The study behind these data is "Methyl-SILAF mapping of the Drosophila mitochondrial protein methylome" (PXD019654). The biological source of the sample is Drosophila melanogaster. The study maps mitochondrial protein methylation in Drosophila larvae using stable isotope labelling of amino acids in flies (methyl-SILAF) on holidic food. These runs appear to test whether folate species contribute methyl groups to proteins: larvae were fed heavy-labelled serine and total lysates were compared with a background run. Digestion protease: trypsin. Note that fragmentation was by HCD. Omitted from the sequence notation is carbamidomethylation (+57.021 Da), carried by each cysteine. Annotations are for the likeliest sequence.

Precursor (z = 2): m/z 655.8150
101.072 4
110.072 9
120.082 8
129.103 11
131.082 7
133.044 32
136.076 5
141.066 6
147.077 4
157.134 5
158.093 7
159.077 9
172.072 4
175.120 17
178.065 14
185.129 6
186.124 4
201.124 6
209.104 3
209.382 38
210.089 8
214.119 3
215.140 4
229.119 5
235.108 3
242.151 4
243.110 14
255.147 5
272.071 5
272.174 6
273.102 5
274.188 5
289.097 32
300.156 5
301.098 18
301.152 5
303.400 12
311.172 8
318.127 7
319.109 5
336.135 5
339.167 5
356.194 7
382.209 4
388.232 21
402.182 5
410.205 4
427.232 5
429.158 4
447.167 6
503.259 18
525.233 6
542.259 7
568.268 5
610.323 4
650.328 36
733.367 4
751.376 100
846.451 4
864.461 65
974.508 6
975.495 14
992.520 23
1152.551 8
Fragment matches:
y1 +R: 175.120
y2 +V: 274.188
y3 +N: 388.232
y4 +D: 503.259
y5 +F: 650.328
y6 +T: 751.376
y7 +L: 864.461
y8 +Q: 992.520
y9 +C: 1152.551
b2 +GT: 159.077
b3 +C: 319.109
b4 +Q: 447.167
y1-NH3: 158.093
y6-H2O: 733.367
y7-H2O: 846.451
y8-H2O: 974.508
y8-NH3: 975.495
y9-NH3++: 568.268
b2-H2O: 141.066
b3-H2O: 301.098
b4-H2O: 429.158
a2: 131.082
internal NV-CO: 186.124
internal NV: 214.119
internal LT: 215.140
internal QL: 242.151
internal CQ: 289.097
internal CQL: 402.182
immonium Q: 101.072
immonium F: 120.082
immonium C(cam): 133.044
Suggested sequence: GTCQLTFDNVR (almost certain)
Mods: only the fixed ones
Error: +5.3 ppm
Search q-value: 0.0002
Specificity: one end was not made by the enzyme
Residues the ladder does not order: G1-T2